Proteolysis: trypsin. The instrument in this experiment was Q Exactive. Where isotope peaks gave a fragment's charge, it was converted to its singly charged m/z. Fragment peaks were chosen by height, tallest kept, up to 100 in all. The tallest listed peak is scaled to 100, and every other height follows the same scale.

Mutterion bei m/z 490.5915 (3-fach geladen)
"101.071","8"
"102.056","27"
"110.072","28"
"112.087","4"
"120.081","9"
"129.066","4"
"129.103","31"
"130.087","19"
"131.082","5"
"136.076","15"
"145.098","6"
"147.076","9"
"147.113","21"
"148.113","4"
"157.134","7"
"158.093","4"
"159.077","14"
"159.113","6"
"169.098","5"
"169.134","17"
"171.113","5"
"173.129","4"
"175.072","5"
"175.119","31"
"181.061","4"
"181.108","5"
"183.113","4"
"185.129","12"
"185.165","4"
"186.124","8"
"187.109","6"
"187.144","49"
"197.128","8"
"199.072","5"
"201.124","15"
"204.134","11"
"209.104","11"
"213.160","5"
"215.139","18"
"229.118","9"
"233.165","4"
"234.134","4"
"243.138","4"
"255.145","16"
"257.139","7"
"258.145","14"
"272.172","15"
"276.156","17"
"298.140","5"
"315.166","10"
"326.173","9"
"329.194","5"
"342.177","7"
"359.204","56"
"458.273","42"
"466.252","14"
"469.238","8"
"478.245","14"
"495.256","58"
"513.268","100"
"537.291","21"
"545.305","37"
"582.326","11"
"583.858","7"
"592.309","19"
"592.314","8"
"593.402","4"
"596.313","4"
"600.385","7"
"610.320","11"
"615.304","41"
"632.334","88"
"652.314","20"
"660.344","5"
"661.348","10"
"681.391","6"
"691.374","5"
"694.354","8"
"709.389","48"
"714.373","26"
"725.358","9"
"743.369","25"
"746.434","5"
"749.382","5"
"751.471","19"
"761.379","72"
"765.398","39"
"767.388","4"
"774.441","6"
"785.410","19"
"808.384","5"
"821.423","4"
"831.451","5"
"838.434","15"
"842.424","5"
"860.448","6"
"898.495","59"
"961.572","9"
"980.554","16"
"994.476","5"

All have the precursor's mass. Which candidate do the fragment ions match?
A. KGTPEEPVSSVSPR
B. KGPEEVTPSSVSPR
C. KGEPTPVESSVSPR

Choose C, KGEPTPVESSVSPR. Matched b and y fragment ions: 11 for A, 8 for B and 15 for C.

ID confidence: near certain, 99%
Ion assignments: 175.12 [y1 +R], 272.17 [y2 +P], 359.20 [y3 +S], 458.27 [y4 +V], 545.31 [y5 +S], 632.33 [y6 +S], 761.38 [y7 +E], 860.45 [y8 +V], 186.12 [b2 +KG], 315.17 [b3 +E], 513.27 [b5 +PT], 257.14 [b5 2+], 610.32 [b6 +P], 709.39 [b7 +V], 838.43 [b8 +E], 158.09 [y1-NH3], 255.15 [y2-NH3], 342.18 [y3-NH3], 615.30 [y6-NH3], 743.37 [y7-H2O], 169.10 [b2-NH3], 298.14 [b3-NH3], 495.26 [b5-H2O], 592.31 [b6-H2O], 691.37 [b7-H2O], 994.48 [b10-H2O], 582.33 [a6], 681.39 [a7], 147.08 [int(SS-CO)], 159.11 [int(SV-CO)], 169.13 [int(PV-CO)], 175.07 [int(SS)], 187.11 [int(SV)], 197.13 [int(PV)], 201.12 [int(VE-CO)], 229.12 [int(VE)], 326.17 [int(PVE)], 102.06 [Imm-E], 112.09 [Imm-R-NH3]